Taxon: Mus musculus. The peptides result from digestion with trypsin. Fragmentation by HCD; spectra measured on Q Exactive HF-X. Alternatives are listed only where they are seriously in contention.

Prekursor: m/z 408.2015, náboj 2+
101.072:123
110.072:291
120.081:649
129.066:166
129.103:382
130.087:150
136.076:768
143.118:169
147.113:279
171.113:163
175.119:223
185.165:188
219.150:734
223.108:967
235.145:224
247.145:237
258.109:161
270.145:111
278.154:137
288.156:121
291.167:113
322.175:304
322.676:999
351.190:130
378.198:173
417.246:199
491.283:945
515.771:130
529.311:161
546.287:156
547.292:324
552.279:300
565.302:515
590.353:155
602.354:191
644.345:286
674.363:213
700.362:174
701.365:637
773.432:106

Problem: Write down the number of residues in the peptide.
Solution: It has 7 residues.

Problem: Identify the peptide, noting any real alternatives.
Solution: SYSSLMK (very high)

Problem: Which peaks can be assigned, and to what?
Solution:
129.103: y1-H2O+
130.087: y1-NH3+
136.076: Y immonium
147.113: y1+
223.108: a2+
270.145: internal SSL-H2O
278.154: y2+
288.156: internal SSL
547.292: y5-H2O+
565.302: y5+

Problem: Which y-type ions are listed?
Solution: y1, y2 and y5.

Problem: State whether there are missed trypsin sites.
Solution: No missed cleavages.

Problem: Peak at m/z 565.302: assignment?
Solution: Assignment for m/z 565.302: y5+, i.e. the last 5 residues (SSLMK), charge 1+.